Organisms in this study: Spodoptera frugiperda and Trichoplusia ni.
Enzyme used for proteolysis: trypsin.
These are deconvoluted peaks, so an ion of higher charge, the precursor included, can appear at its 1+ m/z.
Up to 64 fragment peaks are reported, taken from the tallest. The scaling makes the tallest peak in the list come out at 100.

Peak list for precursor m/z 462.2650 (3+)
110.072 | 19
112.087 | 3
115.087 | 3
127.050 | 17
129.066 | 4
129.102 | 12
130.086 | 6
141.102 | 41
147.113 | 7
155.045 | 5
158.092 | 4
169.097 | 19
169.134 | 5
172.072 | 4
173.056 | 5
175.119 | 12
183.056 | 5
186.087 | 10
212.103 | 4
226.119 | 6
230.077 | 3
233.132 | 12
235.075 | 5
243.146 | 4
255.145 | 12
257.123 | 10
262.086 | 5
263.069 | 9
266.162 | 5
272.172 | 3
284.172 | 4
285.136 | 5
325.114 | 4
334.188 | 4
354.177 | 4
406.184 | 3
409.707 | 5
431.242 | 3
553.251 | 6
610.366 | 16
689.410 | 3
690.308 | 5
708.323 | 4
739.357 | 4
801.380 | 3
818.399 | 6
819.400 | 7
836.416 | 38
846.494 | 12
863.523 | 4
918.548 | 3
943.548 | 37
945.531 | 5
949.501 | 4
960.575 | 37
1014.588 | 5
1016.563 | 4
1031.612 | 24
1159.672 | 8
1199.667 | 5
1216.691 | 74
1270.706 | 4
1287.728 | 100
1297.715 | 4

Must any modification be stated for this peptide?
No modifications to list.

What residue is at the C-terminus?
R, arginine.

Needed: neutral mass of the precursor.
Subtract 1.00728 from the m/z and multiply the result by 3: 1383.773 Da.

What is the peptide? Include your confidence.
PAGQAPPRPVAAPR
Estimated probability: 0.99
Close rivals: none in contention

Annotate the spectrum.
175.119 -> y1, 272.172 -> y2, 610.366 -> y6, 863.523 -> y8, 960.575 -> y9, 1031.612 -> y10, 1159.672 -> y11, 1216.691 -> y12, 1287.728 -> y13, 169.097 -> b2, 226.119 -> b3, 354.177 -> b4, 158.092 -> y1-NH3, 255.145 -> y2-NH3, 846.494 -> y8-NH3, 943.548 -> y9-NH3, 1014.588 -> y10-NH3, 1199.667 -> y12-NH3, 1270.706 -> y13-NH3, 141.102 -> a2, 129.066 -> int(AG), 186.087 -> int(GQ), 257.123 -> int(AGQ), 112.087 -> immonium R-NH3

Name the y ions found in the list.
y1, y2, y6, y8, y9, y10, y11, y12 and y13.